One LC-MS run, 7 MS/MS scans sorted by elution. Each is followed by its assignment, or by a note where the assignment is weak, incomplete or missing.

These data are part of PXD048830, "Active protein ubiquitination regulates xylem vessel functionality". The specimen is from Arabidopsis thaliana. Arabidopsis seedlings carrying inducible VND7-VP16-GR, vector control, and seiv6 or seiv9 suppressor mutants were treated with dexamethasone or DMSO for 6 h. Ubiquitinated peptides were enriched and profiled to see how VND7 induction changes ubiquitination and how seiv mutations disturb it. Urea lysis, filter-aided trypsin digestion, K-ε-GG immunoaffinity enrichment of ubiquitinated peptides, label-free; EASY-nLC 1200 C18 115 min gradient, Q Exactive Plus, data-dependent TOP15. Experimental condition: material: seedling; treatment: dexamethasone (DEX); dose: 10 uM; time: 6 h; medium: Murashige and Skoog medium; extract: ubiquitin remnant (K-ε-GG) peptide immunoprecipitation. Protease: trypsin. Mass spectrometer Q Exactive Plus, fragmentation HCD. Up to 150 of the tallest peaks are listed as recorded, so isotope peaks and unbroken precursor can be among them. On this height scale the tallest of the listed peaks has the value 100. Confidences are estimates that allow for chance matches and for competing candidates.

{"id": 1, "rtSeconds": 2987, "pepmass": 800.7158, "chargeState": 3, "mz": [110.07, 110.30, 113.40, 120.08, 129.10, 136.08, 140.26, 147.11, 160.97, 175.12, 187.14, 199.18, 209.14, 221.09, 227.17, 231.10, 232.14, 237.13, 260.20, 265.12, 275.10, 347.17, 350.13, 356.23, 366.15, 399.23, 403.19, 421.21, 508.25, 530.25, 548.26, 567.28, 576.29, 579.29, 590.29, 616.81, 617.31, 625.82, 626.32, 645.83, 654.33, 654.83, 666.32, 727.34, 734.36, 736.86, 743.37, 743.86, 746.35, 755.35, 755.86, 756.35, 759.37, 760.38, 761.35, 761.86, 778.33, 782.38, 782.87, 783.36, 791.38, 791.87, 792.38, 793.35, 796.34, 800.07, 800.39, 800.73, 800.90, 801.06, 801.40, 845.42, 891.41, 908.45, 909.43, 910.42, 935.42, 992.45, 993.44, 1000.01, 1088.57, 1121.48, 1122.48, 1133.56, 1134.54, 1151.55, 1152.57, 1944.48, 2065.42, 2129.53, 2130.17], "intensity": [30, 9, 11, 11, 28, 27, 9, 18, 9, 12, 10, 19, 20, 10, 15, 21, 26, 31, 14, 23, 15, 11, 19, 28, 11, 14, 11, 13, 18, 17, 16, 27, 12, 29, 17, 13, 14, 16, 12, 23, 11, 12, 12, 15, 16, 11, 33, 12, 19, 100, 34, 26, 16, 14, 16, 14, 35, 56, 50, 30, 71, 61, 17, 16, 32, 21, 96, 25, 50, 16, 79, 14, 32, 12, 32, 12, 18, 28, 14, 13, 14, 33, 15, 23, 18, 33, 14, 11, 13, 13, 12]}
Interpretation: HVEAAASK[+114.0429]AEAVEGAATSDDDLK via the M+1 peak
Confidence in the match: 99%
PTMs: a diglycine remnant of ubiquitin on K8; Calculated mass: 2398.1248 Da; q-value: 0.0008; Observed mass: 2399.126 Da (M+1 peak); Stretches of unproven order: H1-V2, E3-A5, A9-A11, T17-D21
Peak annotations:
| m/z | ion |
|---|---|
| 147.11 | y1 |
| 260.20 | y2 |
| 793.35 | y7 |
| 935.42 | y9 |
| 992.45 | y10 |
| 1121.48 | y11 |
| 746.35 | y15²⁺ |
| 237.13 | b2 |
| 508.25 | b5 |
| 579.29 | b6 |
| 666.32 | b7 |
| 908.45 | b8 |
| 590.29 | b11²⁺ |
| 129.10 | y1-H2O |
| 891.41 | b8-NH3 |
| 759.37 | b15-H2O²⁺ |
| 845.42 | b17-H2O²⁺ |
| 209.14 | a2 |
| 110.07 | imm H |
| 993.44 | y10 13C |
| 1122.48 | y11 13C |

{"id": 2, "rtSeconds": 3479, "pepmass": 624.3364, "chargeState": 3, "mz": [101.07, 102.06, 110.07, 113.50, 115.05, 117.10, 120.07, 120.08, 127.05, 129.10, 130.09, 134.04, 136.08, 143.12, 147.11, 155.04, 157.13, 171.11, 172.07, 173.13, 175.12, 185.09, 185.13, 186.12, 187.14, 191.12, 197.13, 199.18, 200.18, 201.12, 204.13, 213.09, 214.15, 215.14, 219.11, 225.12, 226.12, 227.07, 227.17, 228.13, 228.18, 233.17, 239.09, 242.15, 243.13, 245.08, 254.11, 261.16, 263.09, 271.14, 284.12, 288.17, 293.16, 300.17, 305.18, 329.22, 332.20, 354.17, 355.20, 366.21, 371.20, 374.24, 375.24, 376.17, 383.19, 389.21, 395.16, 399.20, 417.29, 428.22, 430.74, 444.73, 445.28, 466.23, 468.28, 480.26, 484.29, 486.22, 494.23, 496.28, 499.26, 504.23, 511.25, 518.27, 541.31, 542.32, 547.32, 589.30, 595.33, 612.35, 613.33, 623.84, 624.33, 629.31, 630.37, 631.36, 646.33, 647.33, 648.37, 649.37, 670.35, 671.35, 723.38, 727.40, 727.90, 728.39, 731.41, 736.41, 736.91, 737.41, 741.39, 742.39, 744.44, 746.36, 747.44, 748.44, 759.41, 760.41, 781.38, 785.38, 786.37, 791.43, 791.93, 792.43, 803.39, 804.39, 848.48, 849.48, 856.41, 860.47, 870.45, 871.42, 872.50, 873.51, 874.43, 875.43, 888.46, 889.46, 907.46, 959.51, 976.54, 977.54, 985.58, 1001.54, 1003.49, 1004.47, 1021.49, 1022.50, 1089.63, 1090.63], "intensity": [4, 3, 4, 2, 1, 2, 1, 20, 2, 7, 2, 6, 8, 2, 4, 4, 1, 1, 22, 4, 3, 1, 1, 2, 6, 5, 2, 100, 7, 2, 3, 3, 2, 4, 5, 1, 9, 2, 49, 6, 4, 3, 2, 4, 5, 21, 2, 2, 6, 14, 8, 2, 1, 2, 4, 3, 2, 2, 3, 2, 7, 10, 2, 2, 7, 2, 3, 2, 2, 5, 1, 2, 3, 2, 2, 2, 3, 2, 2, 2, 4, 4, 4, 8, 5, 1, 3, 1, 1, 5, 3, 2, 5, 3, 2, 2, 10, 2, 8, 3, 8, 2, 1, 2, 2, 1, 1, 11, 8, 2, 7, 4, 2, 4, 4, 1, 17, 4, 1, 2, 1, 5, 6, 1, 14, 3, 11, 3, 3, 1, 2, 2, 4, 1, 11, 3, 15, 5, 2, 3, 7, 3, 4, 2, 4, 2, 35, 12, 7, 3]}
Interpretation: GNVQPDAVLQTVTK[+114.0429]TGK via the M+1 peak
Confidence in the match: 70%
Alternative assignments: GNVQ[+0.9840]PDAVLQTVTK[+114.0429]TGK (confidence 30%)
Observed mass: 1869.987 Da (M+1 peak)
Peak annotations for the leading candidate:
| m/z | ion |
|---|---|
| 147.11 | y1 |
| 204.13 | y2 |
| 305.18 | y3 |
| 547.32 | y4 |
| 648.37 | y5 |
| 848.48 | y7 |
| 976.54 | y8 |
| 1089.63 | y9 |
| 630.37 | y11²⁺ |
| 736.41 | y13²⁺ |
| 172.07 | b2 |
| 271.14 | b3 |
| 399.20 | b4 |
| 781.38 | b8 |
| 129.10 | y1-H2O |
| 130.09 | y1-NH3 |
| 186.12 | y2-H2O |
| 959.51 | y8-NH3 |
| 480.26 | y8-NH3²⁺ |
| 727.40 | y13-H2O²⁺ |
| 791.43 | y14-H2O²⁺ |
| 791.93 | y14-NH3²⁺ |
| 155.04 | b2-NH3 |
| 254.11 | b3-NH3 |
| 371.20 | a4 |
| 101.07 | imm Q |
| 649.37 | y5 13C |
| 727.90 | y13-H2O²⁺ 13C |
| 736.91 | y13²⁺ 13C |
| 737.41 | y13²⁺ 13C2 |
| 792.43 | y14-NH3²⁺ 13C |
| 849.48 | y7 13C |
| 977.54 | y8 13C |
| 1090.63 | y9 13C |

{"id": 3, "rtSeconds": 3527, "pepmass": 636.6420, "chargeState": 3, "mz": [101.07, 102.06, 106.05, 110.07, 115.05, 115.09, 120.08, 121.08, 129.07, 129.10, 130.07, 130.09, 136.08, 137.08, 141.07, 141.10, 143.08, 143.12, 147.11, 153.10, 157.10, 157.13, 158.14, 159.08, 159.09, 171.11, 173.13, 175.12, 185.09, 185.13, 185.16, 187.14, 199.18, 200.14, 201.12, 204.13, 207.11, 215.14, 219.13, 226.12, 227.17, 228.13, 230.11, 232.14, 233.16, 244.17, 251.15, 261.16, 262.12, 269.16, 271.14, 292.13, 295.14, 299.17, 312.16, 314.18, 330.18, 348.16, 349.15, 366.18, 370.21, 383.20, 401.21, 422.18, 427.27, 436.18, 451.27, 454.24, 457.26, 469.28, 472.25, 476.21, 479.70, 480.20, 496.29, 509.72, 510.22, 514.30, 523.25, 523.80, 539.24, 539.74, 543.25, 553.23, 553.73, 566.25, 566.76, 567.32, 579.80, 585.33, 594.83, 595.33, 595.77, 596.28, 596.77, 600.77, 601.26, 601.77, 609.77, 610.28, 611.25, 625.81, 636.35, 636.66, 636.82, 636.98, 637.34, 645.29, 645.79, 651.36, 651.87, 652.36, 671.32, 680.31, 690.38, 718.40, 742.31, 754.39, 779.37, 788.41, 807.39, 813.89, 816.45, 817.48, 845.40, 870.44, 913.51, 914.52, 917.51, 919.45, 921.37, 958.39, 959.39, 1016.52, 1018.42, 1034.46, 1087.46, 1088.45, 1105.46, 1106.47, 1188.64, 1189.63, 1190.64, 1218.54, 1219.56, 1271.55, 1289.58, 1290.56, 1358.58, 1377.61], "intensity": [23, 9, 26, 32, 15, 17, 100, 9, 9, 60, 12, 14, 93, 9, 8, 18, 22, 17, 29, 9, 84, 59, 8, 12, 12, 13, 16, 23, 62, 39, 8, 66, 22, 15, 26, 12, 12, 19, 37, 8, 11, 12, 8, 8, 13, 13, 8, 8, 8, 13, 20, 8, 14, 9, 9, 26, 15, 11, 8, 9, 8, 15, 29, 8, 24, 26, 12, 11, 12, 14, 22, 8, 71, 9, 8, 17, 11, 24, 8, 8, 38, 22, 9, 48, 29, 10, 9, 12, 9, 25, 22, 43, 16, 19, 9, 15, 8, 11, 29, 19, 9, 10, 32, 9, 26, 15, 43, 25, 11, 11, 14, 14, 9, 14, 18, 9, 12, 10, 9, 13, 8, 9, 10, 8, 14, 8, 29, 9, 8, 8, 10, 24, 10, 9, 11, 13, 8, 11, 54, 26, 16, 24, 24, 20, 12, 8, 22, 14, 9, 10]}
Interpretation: SPYQEHTDFLASK[+114.0429]ALS
Confidence in the match: 99%
PTMs: a diglycine remnant of ubiquitin on K13; Calculated mass: 1906.9061 Da; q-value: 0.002; Observed mass: 1906.904 Da; Stretches of unproven order: S1-P2, E5-H6, S12-A14
Peak annotations:
| m/z | ion |
|---|---|
| 106.05 | y1 |
| 219.13 | y2 |
| 690.38 | y6 |
| 185.09 | b2 |
| 348.16 | b3 |
| 476.21 | b4 |
| 742.31 | b6 |
| 422.18 | b7²⁺ |
| 958.39 | b8 |
| 479.70 | b8²⁺ |
| 1105.46 | b9 |
| 553.23 | b9²⁺ |
| 1218.54 | b10 |
| 609.77 | b10²⁺ |
| 1289.58 | b11 |
| 645.29 | b11²⁺ |
| 845.40 | b14²⁺ |
| 201.12 | y2-H2O |
| 514.30 | y4-H2O |
| 600.77 | b10-H2O²⁺ |
| 601.26 | b10-NH3²⁺ |
| 157.10 | a2 |
| 401.21 | int. ASK[+114.0429] |
| 427.27 | int. K[+114.0429]AL |
| 472.25 | int. ASK[+114.0429]A |
| 101.07 | imm Q |
| 102.06 | imm E |
| 110.07 | imm H |
| 120.08 | imm F |
| 136.08 | imm Y |
| 121.08 | imm F 13C |
| 137.08 | imm Y 13C |
| 480.20 | b8²⁺ 13C |
| 553.73 | b9²⁺ 13C |
| 610.28 | b10²⁺ 13C |
| 645.79 | b11²⁺ 13C |
| 959.39 | b8 13C |
| 1106.47 | b9 13C |

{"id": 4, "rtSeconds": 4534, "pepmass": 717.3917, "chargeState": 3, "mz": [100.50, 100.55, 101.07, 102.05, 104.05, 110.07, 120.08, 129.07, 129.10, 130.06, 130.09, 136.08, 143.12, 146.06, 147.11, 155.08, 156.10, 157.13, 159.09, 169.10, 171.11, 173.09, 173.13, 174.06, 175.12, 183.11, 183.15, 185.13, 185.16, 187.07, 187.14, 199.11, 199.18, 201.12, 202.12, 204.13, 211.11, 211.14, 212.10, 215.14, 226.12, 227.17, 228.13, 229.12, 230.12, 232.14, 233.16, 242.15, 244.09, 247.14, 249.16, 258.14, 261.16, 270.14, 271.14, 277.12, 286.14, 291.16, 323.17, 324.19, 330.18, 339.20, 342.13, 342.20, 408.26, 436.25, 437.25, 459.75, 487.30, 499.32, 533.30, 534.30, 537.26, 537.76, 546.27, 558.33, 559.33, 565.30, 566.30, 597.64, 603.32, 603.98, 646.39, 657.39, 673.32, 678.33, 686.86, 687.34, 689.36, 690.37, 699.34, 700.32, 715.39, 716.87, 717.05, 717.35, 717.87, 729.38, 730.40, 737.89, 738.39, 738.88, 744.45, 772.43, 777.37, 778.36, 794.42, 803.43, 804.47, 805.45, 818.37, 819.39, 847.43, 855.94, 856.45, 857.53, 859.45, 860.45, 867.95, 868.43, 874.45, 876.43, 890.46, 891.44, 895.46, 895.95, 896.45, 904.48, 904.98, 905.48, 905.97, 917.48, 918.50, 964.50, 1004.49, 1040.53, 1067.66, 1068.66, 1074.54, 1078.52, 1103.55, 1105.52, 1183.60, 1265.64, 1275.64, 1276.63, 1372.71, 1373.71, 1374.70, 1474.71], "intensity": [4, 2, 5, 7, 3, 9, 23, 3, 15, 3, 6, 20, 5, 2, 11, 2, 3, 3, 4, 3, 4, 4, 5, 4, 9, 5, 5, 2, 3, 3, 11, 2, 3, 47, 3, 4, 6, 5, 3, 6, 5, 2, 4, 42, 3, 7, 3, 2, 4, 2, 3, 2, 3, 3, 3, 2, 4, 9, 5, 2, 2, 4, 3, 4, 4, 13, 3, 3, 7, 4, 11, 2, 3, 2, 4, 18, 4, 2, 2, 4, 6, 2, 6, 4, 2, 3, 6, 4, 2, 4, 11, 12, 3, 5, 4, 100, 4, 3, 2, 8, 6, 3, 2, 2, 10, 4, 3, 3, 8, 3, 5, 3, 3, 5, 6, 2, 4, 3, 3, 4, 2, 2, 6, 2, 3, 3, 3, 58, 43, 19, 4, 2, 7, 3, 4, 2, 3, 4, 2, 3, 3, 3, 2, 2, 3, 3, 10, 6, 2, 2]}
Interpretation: EVIPPQIPEDLNSAIK[+114.0429]SGK via the M+1 peak
Confidence in the match: 99%
PTMs: a diglycine remnant of ubiquitin on K16; Calculated mass: 2148.1426 Da; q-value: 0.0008; Observed mass: 2149.153 Da (M+1 peak); Stretches of unproven order: E1-V2, P5-I7, E9-L11, S13-A14
Peak annotations:
| m/z | ion |
|---|---|
| 147.11 | y1 |
| 204.13 | y2 |
| 291.16 | y3 |
| 533.30 | y4 |
| 646.39 | y5 |
| 804.47 | y7 |
| 918.50 | y8 |
| 459.75 | y8²⁺ |
| 1275.64 | y11 |
| 1372.71 | y12 |
| 686.86 | y12²⁺ |
| 855.94 | y15²⁺ |
| 904.48 | y16²⁺ |
| 603.32 | y16³⁺ |
| 229.12 | b2 |
| 342.20 | b3 |
| 129.10 | y1-H2O |
| 130.09 | y1-NH3 |
| 565.30 | y10-NH3²⁺ |
| 678.33 | y12-NH3²⁺ |
| 847.43 | y15-NH3²⁺ |
| 895.46 | y16-H2O²⁺ |
| 211.11 | b2-H2O |
| 324.19 | b3-H2O |
| 964.50 | b17-H2O²⁺ |
| 102.05 | a1 |
| 201.12 | a2 |
| 717.05 | parent³⁺ |
| 339.20 | int. PQI |
| 342.13 | int. PED |
| 436.25 | int. IPPQ |
| 101.07 | imm Q |
| 202.12 | a2 13C |
| 230.12 | b2 13C |
| 534.30 | y4 13C |
| 895.95 | y16-H2O²⁺ 13C |
| 904.98 | y16²⁺ 13C |
| 905.48 | y16²⁺ 13C2 |
| 1276.63 | y11 13C |
| 1373.71 | y12 13C |

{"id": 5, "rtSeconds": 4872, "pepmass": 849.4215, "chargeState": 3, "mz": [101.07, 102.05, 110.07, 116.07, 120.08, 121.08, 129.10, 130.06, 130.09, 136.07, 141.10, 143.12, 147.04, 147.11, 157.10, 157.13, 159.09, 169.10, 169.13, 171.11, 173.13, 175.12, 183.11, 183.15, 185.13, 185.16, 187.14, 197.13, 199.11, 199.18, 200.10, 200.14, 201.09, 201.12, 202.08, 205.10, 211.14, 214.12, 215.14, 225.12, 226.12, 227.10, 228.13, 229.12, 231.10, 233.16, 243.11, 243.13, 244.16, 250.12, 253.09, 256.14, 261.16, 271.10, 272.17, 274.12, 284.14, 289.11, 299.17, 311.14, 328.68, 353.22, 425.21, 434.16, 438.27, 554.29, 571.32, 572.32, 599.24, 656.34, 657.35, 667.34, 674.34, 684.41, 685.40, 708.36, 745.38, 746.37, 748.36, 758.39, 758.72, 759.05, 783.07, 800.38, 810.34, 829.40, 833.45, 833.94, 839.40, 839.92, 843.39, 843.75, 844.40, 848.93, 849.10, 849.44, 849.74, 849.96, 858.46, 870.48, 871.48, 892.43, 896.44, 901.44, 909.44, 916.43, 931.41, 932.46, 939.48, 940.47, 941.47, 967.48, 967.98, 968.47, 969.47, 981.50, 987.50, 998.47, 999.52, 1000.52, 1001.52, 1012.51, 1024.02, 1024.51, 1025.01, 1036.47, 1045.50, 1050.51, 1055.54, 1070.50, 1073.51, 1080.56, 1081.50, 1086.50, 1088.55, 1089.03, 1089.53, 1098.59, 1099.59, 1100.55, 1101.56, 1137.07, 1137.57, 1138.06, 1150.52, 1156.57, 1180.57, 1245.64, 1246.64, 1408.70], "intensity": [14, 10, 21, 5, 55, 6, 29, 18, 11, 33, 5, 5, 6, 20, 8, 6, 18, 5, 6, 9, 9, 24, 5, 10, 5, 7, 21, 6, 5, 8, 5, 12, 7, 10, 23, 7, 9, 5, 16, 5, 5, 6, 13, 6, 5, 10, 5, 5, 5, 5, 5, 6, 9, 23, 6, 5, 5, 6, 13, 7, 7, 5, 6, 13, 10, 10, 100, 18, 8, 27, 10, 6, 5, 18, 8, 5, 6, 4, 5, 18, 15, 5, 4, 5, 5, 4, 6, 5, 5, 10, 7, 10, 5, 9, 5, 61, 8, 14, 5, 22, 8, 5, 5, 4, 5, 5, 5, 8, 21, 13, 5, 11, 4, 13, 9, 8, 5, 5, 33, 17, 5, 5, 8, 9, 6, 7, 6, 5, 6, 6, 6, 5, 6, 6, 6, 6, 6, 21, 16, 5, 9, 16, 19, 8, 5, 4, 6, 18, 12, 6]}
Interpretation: LFGK[+114.0429]EGYPLVDIMTGENEPPPK via the M+1 peak
Confidence in the match: 75%
Alternative assignments: LFGK[+114.0429]EGYPLVDIMTGEN[+0.9840]EPPPK (confidence 5%)
Observed mass: 2545.243 Da (M+1 peak)
Peak annotations for the leading candidate:
| m/z | ion |
|---|---|
| 147.11 | y1 |
| 244.16 | y2 |
| 171.11 | y3²⁺ |
| 438.27 | y4 |
| 261.16 | b2 |
| 746.37 | b6 |
| 909.44 | b7 |
| 667.34 | b11²⁺ |
| 839.92 | b14²⁺ |
| 129.10 | y1-H2O |
| 130.09 | y1-NH3 |
| 425.21 | y8-H2O²⁺ |
| 1081.50 | y10-H2O |
| 1101.56 | b9-H2O |
| 1045.50 | b18-H2O²⁺ |
| 233.16 | a2 |
| 102.05 | imm E |
| 120.08 | imm F |
| 136.07 | imm Y |
| 121.08 | imm F 13C |

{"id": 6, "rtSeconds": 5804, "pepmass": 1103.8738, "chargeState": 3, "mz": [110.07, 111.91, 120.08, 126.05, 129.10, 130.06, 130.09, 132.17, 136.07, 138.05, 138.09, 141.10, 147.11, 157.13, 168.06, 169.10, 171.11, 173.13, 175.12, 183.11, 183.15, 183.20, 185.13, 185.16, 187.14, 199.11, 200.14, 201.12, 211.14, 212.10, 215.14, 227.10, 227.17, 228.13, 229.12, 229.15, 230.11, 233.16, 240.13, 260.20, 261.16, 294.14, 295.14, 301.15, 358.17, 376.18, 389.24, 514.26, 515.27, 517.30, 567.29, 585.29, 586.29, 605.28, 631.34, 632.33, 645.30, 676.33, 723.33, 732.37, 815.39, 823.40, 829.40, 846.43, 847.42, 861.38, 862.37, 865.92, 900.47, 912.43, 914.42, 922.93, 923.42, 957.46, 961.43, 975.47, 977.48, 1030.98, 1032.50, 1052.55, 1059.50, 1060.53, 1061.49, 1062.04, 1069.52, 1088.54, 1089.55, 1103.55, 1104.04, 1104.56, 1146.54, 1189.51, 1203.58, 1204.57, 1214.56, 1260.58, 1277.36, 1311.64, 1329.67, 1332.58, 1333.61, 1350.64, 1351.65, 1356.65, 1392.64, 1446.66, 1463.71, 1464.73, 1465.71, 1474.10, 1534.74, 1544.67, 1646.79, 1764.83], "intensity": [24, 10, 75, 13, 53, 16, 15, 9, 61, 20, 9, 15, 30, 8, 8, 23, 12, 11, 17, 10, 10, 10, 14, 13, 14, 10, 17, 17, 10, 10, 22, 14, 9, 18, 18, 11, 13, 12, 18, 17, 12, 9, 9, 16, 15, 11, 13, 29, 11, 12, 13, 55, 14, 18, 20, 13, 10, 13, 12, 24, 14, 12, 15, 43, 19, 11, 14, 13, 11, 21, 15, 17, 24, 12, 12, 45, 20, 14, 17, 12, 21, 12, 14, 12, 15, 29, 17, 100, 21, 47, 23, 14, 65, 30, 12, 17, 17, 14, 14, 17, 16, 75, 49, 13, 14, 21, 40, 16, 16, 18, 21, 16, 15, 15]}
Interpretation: DK[+114.0429]GVAPTEFEEQVTQALFDLENTNQELK via the M+2 peak
Confidence in the match: 98%
PTMs: a diglycine remnant of ubiquitin on K2; Calculated mass: 3306.5892 Da; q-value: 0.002; Observed mass: 3308.600 Da (M+2 peak); Stretches of unproven order: D1-K2, G3-V4, P6-E8, E11-Q12, V13-T14, N22-T23
Peak annotations:
| m/z | ion |
|---|---|
| 147.11 | y1 |
| 260.20 | y2 |
| 389.24 | y3 |
| 517.30 | y4 |
| 631.34 | y5 |
| 846.43 | y7 |
| 975.47 | y8 |
| 1088.54 | y9 |
| 1203.58 | y10 |
| 1350.64 | y11 |
| 1463.71 | y12 |
| 732.37 | y12²⁺ |
| 1534.74 | y13 |
| 1060.53 | y18²⁺ |
| 358.17 | b2 |
| 514.26 | b4 |
| 585.29 | b5 |
| 912.43 | b8 |
| 1059.50 | b9 |
| 723.33 | b12²⁺ |
| 823.40 | b14²⁺ |
| 922.93 | b16²⁺ |
| 129.10 | y1-H2O |
| 130.09 | y1-NH3 |
| 829.40 | y7-NH3 |
| 957.46 | y8-H2O |
| 1333.61 | y11-NH3 |
| 567.29 | b5-H2O |
| 914.42 | b16-NH3²⁺ |
| 228.13 | int. GVA |
| 301.15 | int. TQA |
| 120.08 | imm F |
| 586.29 | b5 13C |
| 1089.55 | y9 13C |
| 1204.57 | y10 13C |

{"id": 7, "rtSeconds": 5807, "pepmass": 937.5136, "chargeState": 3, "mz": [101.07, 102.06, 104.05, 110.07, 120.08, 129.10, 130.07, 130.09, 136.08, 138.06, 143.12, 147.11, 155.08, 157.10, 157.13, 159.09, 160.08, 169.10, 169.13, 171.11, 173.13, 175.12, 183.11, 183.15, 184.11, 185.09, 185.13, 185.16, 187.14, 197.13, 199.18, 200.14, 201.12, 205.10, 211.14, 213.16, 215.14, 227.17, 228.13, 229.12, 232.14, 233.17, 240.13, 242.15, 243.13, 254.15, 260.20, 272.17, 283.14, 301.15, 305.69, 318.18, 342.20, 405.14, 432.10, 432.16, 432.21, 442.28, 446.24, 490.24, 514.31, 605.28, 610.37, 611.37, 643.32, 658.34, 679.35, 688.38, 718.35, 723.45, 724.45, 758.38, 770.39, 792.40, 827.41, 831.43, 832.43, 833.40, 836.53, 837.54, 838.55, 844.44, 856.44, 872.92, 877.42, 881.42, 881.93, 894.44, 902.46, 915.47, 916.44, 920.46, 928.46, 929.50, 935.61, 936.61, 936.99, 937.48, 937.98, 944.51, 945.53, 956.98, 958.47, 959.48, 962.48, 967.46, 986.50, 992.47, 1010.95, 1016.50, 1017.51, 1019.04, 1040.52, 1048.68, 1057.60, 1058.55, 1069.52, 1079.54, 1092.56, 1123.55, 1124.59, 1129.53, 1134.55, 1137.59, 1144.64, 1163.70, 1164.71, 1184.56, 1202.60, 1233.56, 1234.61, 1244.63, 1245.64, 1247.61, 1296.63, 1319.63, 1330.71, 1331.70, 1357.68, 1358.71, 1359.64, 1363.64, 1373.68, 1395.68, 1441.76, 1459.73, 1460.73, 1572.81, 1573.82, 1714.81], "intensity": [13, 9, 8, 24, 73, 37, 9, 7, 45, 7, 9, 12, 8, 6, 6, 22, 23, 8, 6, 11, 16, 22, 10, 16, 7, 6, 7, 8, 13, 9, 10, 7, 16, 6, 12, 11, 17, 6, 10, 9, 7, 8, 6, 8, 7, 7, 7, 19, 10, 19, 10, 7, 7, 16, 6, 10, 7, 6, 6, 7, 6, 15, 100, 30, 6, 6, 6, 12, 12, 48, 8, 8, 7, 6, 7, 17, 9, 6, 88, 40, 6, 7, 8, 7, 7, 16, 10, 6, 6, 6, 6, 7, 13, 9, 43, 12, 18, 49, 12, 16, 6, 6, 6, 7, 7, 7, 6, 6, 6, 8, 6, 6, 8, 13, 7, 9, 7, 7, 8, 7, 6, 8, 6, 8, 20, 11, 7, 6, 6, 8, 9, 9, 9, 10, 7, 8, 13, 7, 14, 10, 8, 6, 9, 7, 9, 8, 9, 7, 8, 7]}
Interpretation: GFLGAK[+114.0429]QLEDALTGMDLVIIPAGIPR via the M+1 peak
Confidence in the match: 99%
PTMs: a diglycine remnant of ubiquitin on K6; Calculated mass: 2808.5208 Da; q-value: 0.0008; Observed mass: 2809.519 Da (M+1 peak); Stretches of unproven order: G1-F2, G4-A5, Q7-L8, D10-A11, T13-G14, P21-A22, G23-I24
Peak annotations:
| m/z | ion |
|---|---|
| 175.12 | y1 |
| 272.17 | y2 |
| 442.28 | y4 |
| 610.37 | y6 |
| 305.69 | y6²⁺ |
| 723.45 | y7 |
| 836.53 | y8 |
| 935.61 | y9 |
| 1048.68 | y10 |
| 1163.70 | y11 |
| 205.10 | b2 |
| 318.18 | b3 |
| 446.24 | b5 |
| 688.38 | b6 |
| 929.50 | b8 |
| 1058.55 | b9 |
| 1244.63 | b11 |
| 1357.68 | b12 |
| 679.35 | b12²⁺ |
| 758.38 | b14²⁺ |
| 881.42 | b16²⁺ |
| 1441.76 | b13-NH3 |
| 872.92 | b16-NH3²⁺ |
| 242.15 | int. LGA |
| 405.14 | int. TGMD |
| 101.07 | imm Q |
| 102.06 | imm E |
| 104.05 | imm M |
| 120.08 | imm F |
| 611.37 | y6 13C |
| 724.45 | y7 13C |
| 837.54 | y8 13C |
| 838.55 | y8 13C2 |
| 881.93 | b16²⁺ 13C |
| 936.61 | y9 13C |
| 1164.71 | y11 13C |
| 1245.64 | b11 13C |